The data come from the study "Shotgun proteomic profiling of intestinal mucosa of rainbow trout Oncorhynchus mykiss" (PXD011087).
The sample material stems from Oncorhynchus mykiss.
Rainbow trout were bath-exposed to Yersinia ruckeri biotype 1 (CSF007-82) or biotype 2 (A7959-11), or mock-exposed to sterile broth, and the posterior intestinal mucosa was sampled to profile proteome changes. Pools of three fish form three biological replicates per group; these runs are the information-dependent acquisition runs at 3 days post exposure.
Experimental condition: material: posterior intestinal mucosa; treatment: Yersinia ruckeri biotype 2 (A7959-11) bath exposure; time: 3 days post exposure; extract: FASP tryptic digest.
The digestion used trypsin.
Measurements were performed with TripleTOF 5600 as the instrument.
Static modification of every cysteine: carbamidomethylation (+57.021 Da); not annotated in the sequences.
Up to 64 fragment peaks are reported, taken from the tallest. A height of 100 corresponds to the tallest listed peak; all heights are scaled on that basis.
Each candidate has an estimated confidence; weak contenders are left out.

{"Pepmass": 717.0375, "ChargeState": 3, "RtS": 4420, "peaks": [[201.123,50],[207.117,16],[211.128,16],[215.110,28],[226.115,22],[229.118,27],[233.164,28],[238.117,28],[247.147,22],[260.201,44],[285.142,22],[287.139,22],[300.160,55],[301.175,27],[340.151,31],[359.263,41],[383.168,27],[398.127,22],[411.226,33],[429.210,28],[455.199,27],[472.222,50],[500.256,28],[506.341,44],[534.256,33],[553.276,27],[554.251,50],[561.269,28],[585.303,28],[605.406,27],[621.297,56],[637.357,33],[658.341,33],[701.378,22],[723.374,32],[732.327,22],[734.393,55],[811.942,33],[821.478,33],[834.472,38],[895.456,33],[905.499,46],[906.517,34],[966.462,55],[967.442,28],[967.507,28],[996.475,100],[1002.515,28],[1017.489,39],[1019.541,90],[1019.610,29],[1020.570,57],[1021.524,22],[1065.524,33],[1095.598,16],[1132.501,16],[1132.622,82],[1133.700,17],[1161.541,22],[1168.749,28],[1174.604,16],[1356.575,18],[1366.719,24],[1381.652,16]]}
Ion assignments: y9+ (1019.541) | y10+ (1132.622) | b3+ (300.160) | y8+ (905.499) | y2+ (260.201) | y4+ (506.341) | y3+ (359.263) | b10+ (1017.489) | y7+ (834.472) | y9-NH3+ (1002.515) | y5+ (605.406) | y12+ (1366.719)
Putative peptide: AVEVEPSASFLNANDVFVLK 0.90
Molecular formula: C98H153N23O31 | Calculated monoisotopic mass: 2148.1103 Da | Mass error: -9.1 ppm | Bond coverage: 10 of 19 | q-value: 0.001 | Precursor neutral mass: 2148.091 Da